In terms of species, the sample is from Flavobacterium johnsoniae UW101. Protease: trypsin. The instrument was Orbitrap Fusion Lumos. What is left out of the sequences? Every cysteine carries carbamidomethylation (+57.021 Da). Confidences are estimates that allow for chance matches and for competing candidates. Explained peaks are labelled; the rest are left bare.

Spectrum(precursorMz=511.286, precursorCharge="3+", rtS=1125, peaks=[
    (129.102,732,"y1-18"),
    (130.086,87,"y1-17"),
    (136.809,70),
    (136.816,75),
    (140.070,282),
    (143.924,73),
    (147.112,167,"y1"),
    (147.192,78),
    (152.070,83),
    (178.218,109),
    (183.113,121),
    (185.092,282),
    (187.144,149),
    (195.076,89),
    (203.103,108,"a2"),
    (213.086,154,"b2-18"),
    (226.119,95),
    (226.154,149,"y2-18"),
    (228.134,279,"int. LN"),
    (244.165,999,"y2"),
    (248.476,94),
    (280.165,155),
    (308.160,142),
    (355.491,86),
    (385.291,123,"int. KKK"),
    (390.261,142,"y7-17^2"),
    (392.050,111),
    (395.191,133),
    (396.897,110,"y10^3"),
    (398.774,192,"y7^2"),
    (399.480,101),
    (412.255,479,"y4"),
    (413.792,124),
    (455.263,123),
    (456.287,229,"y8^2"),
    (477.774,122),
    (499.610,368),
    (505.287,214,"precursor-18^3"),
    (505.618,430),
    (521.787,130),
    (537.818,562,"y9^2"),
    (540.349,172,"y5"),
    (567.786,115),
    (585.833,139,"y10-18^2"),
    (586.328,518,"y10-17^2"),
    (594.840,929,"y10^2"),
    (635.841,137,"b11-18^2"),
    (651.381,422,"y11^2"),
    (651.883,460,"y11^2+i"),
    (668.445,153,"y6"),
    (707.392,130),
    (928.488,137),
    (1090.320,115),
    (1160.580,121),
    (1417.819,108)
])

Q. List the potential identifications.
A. ETLNYDKKKPAPK
Match confidence: very strong